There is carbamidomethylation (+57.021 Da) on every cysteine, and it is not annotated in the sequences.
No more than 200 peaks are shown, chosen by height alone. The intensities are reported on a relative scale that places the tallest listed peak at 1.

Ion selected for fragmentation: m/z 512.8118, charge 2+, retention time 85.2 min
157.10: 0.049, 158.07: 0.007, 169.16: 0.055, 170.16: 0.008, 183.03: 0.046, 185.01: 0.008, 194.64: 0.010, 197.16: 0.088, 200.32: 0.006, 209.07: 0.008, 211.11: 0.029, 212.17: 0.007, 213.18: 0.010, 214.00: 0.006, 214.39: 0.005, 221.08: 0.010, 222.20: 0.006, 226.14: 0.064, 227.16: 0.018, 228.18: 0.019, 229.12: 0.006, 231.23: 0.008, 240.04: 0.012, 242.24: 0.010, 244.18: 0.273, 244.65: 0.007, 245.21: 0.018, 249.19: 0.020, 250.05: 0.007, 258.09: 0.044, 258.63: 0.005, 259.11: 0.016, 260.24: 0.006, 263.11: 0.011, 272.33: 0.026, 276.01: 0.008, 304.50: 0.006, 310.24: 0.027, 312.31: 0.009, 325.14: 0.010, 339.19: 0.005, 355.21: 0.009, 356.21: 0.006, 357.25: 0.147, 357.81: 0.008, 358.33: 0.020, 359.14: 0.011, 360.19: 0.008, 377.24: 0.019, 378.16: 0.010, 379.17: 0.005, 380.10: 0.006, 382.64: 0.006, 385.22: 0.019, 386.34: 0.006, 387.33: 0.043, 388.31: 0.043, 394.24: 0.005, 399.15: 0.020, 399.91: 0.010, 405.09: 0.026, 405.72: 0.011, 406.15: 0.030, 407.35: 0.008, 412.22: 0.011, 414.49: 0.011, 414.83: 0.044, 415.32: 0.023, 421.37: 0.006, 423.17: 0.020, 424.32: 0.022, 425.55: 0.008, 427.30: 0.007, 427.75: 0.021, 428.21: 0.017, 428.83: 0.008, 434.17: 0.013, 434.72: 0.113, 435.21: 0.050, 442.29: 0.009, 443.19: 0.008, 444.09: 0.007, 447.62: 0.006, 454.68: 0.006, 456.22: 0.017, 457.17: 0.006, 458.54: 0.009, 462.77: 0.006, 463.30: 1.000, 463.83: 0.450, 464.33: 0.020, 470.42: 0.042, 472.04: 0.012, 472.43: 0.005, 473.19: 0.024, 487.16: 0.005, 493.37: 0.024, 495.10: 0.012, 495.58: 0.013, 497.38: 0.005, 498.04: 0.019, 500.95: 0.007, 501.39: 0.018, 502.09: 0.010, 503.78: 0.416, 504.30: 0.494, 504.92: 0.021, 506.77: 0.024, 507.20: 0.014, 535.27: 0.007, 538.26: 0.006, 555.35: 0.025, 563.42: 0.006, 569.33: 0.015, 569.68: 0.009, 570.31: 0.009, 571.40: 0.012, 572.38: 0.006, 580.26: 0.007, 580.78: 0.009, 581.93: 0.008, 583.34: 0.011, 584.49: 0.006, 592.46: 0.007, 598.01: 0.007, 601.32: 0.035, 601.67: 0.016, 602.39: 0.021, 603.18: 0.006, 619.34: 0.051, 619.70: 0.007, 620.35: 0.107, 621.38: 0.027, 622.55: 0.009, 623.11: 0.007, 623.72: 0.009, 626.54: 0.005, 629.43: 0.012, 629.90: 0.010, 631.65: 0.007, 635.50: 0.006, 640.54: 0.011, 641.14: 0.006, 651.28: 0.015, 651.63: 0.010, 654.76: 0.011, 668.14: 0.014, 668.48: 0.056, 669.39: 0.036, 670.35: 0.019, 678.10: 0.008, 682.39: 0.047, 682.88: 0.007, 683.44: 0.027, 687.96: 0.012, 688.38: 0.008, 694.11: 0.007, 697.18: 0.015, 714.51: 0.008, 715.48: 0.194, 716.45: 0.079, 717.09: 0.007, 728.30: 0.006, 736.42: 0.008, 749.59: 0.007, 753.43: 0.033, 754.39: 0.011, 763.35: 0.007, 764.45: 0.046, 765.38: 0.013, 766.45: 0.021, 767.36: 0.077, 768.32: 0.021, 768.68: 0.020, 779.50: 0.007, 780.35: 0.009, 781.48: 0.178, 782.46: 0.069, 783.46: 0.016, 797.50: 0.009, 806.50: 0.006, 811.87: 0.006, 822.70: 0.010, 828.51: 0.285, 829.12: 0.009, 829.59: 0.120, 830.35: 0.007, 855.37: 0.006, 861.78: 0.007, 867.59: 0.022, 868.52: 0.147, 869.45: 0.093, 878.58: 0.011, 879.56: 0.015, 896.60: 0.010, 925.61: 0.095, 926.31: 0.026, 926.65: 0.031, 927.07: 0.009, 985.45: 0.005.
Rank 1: VPINMLLPK
Confidence: confident
Next best: none
Modifications: none
Bonds covered: 7 of 8
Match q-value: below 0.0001
What each peak is:
169.16  a2
197.16  b2
226.14  y2-H2O
244.18  y2
310.24  b3
357.25  y3
414.83  y7(2+)
424.32  b4
463.30  y8(2+)
470.42  y4
504.30  precursor-H2O(2+)
555.35  b5
601.32  y5
668.48  b6
715.48  y6
716.45  y6 iso1
764.45  b7-NH3
765.38  b7-NH3 iso1
781.48  b7
782.46  b7 iso1
828.51  y7
925.61  y8

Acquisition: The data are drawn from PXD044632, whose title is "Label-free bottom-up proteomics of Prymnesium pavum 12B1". Organism(s): Prymnesium parvum. Experimental condition: strain: 12B1; material: lyophilized cell pellet; extract: tryptic peptides (urea/SDS lysate). Protease used: trypsin. These are CID spectra acquired on Orbitrap Fusion. Fragment m/z values are accurate only to about 0.5.